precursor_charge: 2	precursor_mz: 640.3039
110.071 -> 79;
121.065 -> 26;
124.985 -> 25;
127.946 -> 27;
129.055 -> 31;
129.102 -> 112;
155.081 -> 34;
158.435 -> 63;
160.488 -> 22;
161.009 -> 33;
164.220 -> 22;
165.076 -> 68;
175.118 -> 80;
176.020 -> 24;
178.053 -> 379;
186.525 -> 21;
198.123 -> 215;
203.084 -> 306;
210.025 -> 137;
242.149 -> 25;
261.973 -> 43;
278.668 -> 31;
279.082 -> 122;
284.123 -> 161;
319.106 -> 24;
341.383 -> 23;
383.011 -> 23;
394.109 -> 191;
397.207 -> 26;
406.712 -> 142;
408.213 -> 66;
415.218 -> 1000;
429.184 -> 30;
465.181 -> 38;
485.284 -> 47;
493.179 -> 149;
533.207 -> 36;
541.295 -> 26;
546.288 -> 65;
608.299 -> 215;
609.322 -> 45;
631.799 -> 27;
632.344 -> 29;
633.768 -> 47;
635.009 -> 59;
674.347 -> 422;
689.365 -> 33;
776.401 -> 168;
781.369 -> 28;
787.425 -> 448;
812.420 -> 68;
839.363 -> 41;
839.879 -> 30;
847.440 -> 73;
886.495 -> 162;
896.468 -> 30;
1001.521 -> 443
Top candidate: M[Oxidation]MDVIQEIER (60%); else MM[Oxidation]DVIQEIER (35%)
Protein's organism: Escherichia coli
Assignments under the best match:
y1: 175.118
y4: 546.288
y5: 674.347
y6: 787.425
y7: 886.495
y8: 1001.521
b2: 279.082
b3: 394.109
b4: 493.179
a4: 465.181
precursor-CH4SO^2: 608.299

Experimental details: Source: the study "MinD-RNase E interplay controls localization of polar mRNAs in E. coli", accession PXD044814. Species sampled: Escherichia coli. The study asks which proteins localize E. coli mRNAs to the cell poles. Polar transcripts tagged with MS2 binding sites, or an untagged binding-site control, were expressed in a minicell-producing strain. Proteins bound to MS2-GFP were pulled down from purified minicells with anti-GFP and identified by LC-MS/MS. Experimental condition: strain: chi1488 (minicell-producing); material: minicells (cell poles); extract: anti-GFP pull-down of MS2-GFP-bound RNA, on-bead tryptic digest. Digested with trypsin. The experiment used Q Exactive Plus as its mass spectrometer. These are deconvoluted peaks, so an ion of higher charge, the precursor included, can appear at its 1+ m/z.